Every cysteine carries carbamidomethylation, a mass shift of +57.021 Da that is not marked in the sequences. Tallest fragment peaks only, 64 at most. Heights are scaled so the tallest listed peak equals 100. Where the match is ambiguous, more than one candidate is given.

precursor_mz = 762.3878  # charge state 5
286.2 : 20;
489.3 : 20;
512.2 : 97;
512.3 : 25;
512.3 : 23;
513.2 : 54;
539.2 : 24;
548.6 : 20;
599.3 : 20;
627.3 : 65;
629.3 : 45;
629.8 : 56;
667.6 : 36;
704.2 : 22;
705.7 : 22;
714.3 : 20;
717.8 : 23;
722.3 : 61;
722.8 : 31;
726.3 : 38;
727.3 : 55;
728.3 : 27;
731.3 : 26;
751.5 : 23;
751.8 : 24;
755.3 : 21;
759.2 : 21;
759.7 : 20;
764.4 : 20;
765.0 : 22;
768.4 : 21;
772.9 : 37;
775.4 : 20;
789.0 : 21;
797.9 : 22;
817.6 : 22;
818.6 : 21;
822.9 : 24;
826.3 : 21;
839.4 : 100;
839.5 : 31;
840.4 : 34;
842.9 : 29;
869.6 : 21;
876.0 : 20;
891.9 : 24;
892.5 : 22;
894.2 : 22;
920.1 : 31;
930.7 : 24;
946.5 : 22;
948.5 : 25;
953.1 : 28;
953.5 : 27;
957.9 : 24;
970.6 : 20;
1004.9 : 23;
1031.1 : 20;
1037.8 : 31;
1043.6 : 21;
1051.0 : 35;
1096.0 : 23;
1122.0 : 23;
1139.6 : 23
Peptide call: HCGGLRVLNSYWVNADAIYKYFEVILVDPMHK
Assignment confidence: high, 90%
Next best: none close
Modifications: only the fixed ones
Chemical formula: C176H263N45O46S2
Calculated monoisotopic mass: 3806.9065 Da
Precursor mass error: -1.0 ppm
Share of listed intensity explained: 27%
Backbone bonds with an ion: 9 of 31
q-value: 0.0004
Protein match: Ribosomal protein L15 (A0A7L5NT13)
Position in protein: 109-140
Residues the ladder does not order: H1-Y11, V13-A17, I18-Y19, K20-E23, V24-I25, P29-K32
Peak identities: y4 (512.2) | y5 (627.3) | b11^2+ (629.8) | b12^2+ (722.3) | y6 (726.3) | y7 (839.4) | b23^3+ (920.1) | b17-H2O^2+ or y15^2+ (948.5) | b17^2+ (957.9) | b19^2+ (1096.0)

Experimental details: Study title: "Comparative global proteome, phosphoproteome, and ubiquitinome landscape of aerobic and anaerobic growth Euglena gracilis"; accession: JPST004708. Biological source: Euglena gracilis. The protease here was trypsin. Fragment m/z values are accurate only to about 0.5.